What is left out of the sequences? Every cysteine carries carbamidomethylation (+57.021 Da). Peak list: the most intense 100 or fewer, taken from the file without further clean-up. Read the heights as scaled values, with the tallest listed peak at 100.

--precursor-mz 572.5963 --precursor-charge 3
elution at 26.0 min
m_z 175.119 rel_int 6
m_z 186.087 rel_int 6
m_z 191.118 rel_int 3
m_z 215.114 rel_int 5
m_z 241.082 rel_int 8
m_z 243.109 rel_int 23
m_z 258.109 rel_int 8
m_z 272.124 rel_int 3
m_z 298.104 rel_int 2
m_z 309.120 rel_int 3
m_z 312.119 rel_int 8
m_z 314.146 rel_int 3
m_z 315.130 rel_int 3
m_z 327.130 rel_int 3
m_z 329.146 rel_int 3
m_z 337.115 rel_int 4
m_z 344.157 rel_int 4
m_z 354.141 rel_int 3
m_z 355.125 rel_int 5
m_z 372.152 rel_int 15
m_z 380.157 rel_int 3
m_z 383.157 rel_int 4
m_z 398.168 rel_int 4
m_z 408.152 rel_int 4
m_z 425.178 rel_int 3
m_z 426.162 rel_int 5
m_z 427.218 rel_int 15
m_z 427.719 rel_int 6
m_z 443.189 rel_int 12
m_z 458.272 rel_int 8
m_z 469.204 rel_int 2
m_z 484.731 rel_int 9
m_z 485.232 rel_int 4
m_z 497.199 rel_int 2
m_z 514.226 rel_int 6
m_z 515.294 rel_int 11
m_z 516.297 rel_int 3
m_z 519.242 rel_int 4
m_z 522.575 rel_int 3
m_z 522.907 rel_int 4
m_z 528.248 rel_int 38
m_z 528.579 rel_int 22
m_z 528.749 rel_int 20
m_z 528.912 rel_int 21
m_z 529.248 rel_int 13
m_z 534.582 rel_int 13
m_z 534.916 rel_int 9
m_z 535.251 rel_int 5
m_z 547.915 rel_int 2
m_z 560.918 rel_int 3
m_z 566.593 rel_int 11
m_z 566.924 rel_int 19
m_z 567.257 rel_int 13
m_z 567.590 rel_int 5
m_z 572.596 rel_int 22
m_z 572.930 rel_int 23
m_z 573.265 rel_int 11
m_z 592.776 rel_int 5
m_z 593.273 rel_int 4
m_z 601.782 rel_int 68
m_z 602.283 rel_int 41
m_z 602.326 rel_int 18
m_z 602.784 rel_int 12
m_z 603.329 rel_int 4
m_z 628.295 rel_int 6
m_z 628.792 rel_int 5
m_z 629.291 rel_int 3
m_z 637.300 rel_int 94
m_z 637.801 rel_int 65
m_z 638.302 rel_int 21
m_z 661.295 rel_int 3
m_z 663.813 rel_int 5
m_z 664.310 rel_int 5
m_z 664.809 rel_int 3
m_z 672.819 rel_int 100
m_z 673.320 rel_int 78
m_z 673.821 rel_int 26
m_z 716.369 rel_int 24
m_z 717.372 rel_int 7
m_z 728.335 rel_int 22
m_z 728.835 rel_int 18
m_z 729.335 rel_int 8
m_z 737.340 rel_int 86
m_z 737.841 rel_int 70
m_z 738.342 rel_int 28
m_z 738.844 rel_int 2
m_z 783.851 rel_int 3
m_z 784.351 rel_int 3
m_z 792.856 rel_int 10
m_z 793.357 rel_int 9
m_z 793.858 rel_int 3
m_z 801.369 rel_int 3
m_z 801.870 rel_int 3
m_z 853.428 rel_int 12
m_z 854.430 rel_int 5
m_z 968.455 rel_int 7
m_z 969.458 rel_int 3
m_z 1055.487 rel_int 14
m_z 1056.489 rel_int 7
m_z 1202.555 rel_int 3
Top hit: GGQEAAFSDHNSGPSVR 99%
Molecular formula: C70H106N24O27 | Calculated mass: 1714.7659 Da | Precursor error: +0.7 ppm | Matched intensity: 92% | Cleavages seen: 13 of 16 | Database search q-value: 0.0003 | Neutral mass: 1714.767 Da | Residues whose order the peaks leave open: P14-V16
Peak identities:
- y1, 175.119
- int. GQ, 186.087
- a3, 215.114
- b3, 243.109
- int. QE, 258.109
- int. EAA, 272.124
- int. GQE, 315.130
- int. QEA, 329.146
- a4, 344.157
- b4-18, 354.141
- b4-17, 355.125
- b4, 372.152
- b5-18, 425.178
- b5-17, 426.162
- y8^2+, 427.218
- y8^2+ isotope, 427.719
- b5, 443.189
- y4, 458.272
- y9^2+, 484.731
- y9^2+ isotope, 485.232
- b6-17, 497.199
- b6, 514.226
- y5, 515.294
- y5 isotope, 516.297
- y10-18^2+, 519.242
- y10^2+, 528.248
- y10^2+ isotope, 528.749
- y10^2+ 2nd isotope, 529.248
- y15^3+, 534.582
- y15^3+ isotope, 534.916
- y15^3+ 2nd isotope, 535.251
- precursor-18^3+, 566.593
- precursor-17^3+, 566.924
- precursor-17^3+ isotope, 567.257
- precursor-17^3+ 2nd isotope, 567.590
- precursor^3+, 572.596
- precursor^3+ isotope, 572.930
- precursor^3+ 2nd isotope, 573.265
- y11-18^2+, 592.776
- y11-18^2+ isotope, 593.273
- y11^2+, 601.782
- y11^2+ isotope, 602.283
- y6, 602.326
- y11^2+ 2nd isotope, 602.784
- y6 isotope, 603.329
- y12-18^2+, 628.295
- y12-18^2+ isotope, 628.792
- y12-18^2+ 2nd isotope, 629.291
- y12^2+, 637.300
- y12^2+ isotope, 637.801
- y12^2+ 2nd isotope, 638.302
- b7, 661.295
- y13-18^2+, 663.813
- y13-17^2+, 664.310
- y13-17^2+ isotope, 664.809
- y13^2+, 672.819
- y13^2+ isotope, 673.320
- y13^2+ 2nd isotope, 673.821
- y7, 716.369
- y7 isotope, 717.372
- y14-18^2+, 728.335
- y14-18^2+ isotope, 728.835
- y14-18^2+ 2nd isotope, 729.335
- y14^2+, 737.340
- y14^2+ isotope, 737.841
- y14^2+ 2nd isotope, 738.342
- y14^2+ 3rd isotope, 738.844
- y15-17^2+, 792.856
- y15-17^2+ isotope, 793.357
- y15-17^2+ 2nd isotope, 793.858
- y15^2+, 801.369
- y15^2+ isotope, 801.870
- y8, 853.428
- y8 isotope, 854.430
- y9, 968.455
- y9 isotope, 969.458
- y10, 1055.487
- y10 isotope, 1056.489
- y11, 1202.555

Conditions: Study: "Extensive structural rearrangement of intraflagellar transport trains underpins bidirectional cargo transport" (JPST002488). Source organism: Chlamydomonas reinhardtii. Sample conditions: strain: CC-4422 (dhc1b-3, mt+); genotype: dhc1b-3 temperature-sensitive dynein-2 heavy chain mutant; material: cilia; treatment: 34 °C for 10 hours, in situ DSSO cross-linking; medium: Tris-acetate-phosphate (TAP); extract: DSSO cross-linked peptides, size exclusion chromatography fraction; fraction: SEC B12. The protease used was trypsin. Instrument used: Orbitrap Eclipse.